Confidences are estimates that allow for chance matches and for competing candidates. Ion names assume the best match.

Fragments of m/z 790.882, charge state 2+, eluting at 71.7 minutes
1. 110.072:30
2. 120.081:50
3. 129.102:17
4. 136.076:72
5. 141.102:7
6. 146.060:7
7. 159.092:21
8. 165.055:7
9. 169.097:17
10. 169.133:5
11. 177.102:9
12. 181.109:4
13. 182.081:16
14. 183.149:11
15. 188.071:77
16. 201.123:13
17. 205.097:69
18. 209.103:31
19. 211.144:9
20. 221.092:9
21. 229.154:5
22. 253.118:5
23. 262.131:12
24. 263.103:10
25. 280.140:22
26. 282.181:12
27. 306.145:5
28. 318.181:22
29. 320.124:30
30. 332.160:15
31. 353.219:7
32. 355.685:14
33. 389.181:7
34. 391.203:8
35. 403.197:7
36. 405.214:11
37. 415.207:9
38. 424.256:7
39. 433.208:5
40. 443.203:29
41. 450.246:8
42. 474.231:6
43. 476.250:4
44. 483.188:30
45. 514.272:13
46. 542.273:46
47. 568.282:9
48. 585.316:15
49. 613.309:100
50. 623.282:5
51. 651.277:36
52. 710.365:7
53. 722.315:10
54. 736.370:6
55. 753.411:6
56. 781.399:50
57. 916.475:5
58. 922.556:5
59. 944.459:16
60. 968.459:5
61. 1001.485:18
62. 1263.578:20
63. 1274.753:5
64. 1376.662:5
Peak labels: 205.097 [y1 +W], 318.181 [y2 +L], 433.208 [y3 +D], 968.459 [y8], 209.103 [b2 +HA], 280.140 [b3 +A], 443.203 [b4 +Y], 542.273 [b5 +V], 613.309 [b6 +A], 710.365 [b7 +P], 355.685 [b7^2+], 781.399 [b8 +A], 391.203 [b8^2+], 944.459 [b9 +Y], 1001.485 [b10 +G], 1263.578 [b12 +FD], 1376.662 [b13 +L], 262.131 [b3-H2O], 623.282 [b12-H2O^2+], 181.109 [a2], 415.207 [a4], 585.316 [a6], 141.102 [int AP-CO], 169.097 [int AP], 221.092 [int YG], 263.103 [int FD], 306.145 [int AAY], 320.124 [int GFD], 332.160 [int PAY], 389.181 [int PAYG], 403.197 [int APAY], 405.214 [int AAYV], 483.188 [int YGFD], 651.277 [int PAYGFD], 110.072 [H immonium], 120.081 [F immonium], 136.076 [Y immonium], 159.092 [W immonium]
Sequence: HAAYVAPAYGFDLW (confidence 0.99)
Calculated mass: 1579.7460 Da
Backbone bonds with an ion: 12 of 13
From protein: Uncharacterized protein (HERILL_LOCUS4050, A0A7R8UHV2)
Taxon: Hermetia illucens
Observed mass: 1579.749 Da
Residues the ladder does not order: H1-A2

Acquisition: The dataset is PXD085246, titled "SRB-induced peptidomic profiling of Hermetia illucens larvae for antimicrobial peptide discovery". Sampled organism(s): Hermetia illucens. Recorded for this sample: material: whole larvae; time: fifth-instar larvae, 24 h after challenge; treatment: untreated control; extract: 8 M urea lysate, ultrafiltration filtrate (peptides). No protease step here; the peptides were measured undigested. Spectra from Q Exactive HF-X, fragmentation method HCD.